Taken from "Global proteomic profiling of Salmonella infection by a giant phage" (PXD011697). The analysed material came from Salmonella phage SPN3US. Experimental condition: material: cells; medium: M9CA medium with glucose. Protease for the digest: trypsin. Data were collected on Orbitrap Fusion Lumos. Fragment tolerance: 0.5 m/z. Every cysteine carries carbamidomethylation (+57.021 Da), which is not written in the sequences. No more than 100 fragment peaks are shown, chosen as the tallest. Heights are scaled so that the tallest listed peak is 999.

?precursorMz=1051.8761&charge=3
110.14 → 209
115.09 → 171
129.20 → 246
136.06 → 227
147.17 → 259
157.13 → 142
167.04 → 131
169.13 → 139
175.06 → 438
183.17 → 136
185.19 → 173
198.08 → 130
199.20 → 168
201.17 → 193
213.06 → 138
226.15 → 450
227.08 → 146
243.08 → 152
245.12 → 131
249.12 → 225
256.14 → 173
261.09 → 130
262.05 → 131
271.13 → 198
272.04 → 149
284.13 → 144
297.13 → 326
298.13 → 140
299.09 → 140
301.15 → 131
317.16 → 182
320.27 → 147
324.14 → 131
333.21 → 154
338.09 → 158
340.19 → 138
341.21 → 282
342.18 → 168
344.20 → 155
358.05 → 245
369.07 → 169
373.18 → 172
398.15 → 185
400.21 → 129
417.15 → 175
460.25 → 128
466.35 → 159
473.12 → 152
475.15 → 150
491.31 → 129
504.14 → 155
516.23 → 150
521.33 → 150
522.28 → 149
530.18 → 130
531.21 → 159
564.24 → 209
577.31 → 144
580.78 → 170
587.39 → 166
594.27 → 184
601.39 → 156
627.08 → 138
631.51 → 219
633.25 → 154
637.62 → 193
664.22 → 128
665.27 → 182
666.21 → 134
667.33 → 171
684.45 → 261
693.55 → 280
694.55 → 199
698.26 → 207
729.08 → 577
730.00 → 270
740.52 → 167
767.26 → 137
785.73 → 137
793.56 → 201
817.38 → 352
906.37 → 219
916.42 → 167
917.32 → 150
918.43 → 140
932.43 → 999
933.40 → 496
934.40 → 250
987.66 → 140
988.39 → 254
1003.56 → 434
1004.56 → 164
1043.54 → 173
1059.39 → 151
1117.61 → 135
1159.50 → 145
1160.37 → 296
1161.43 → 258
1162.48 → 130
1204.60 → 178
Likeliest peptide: M[+15.9949]TLLRPESDTPQAMLSYSLAPSALFNKR
Reliability: probable
PTMs: oxidation on M1
Chemical formula: C138H225N37O43S2
Mass error: +2.1 ppm
Share of listed intensity explained: 25%
Cleavages seen: 10 of 27
From protein: Uncharacterized protein (SPN3US_0099, G5DEJ2)
Protein positions: 171-198
Organism: Salmonella phage
Residues whose order the peaks leave open: M1-T2, R5-D9, P11-A13, M14-L19, P21-L24, N26-K27
Matched peaks:
- y1, 175.06
- y3, 417.15
- y4, 564.24
- y8, 932.43
- y9, 1003.56
- b2, 249.12
- b4, 475.15
- b9, 1059.39
- b10 2+, 580.78
- b13 2+, 729.08
- y7-H2O, 817.38
- b10 or b21 2+, 1160.37
- imm Y, 136.06
- y8 13C, 933.40
- y9 13C, 1004.56